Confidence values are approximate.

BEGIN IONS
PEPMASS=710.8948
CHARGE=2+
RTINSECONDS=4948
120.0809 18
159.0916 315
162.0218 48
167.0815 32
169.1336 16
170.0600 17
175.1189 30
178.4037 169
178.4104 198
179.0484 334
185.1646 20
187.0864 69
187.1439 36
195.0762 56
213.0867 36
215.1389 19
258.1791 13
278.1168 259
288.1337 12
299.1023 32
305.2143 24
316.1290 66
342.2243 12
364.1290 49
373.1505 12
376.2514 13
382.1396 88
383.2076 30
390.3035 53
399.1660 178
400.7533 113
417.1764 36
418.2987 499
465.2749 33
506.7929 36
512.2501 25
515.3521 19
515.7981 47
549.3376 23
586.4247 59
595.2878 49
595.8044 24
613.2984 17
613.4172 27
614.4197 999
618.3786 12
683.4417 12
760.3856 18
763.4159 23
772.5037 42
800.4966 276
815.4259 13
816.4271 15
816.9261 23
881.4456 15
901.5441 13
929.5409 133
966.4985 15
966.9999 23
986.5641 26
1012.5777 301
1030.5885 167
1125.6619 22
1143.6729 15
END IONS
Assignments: y1 +C[+57.0215] = 179.0484, y2 +V = 278.1168, b1 +[+304.2071]-L = 418.2987, b2 +P = 515.3521, b3 +V = 614.4197, b4 +W = 800.4966, b5 +E = 929.5409, b6 +T = 1030.5885, b7 +I = 1143.6729, b6-H2O = 1012.5777, b7-H2O = 1125.6619, a1 = 390.3035, a3 = 586.4247, a4 = 772.5037, a5 = 901.5441, TI-CO internal = 187.1439, TI internal = 215.1389, WE-CO internal = 288.1337, WE internal = 316.1290, PVW internal = 383.2076, WET-H2O internal = 399.1660, WET internal = 417.1764, PVWE internal = 512.2501, PVWET internal = 613.2984, imm(W) = 159.0916, cleaved tag = 305.2143
Top candidate: [+304.2071]-LPVWETIVC[+57.0215] 0.99
Modifications: a TMTpro tag on the N-terminus and carbamidomethylation on C9 | Calculated monoisotopic mass: 1419.7757 Da | Backbone bonds with an ion: 8 of 8 | Protein match: AH receptor-interacting protein (AIP, O00170) | Protein positions: 70-78 | Protein's organism: Homo sapiens | Precursor neutral mass: 1419.775 Da | Order taken from the database: none

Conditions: The sample was obtained from Homo sapiens. Proteins were subjected to digestion with trypsin. MS/MS on Orbitrap Fusion Lumos, fragmentation by HCD.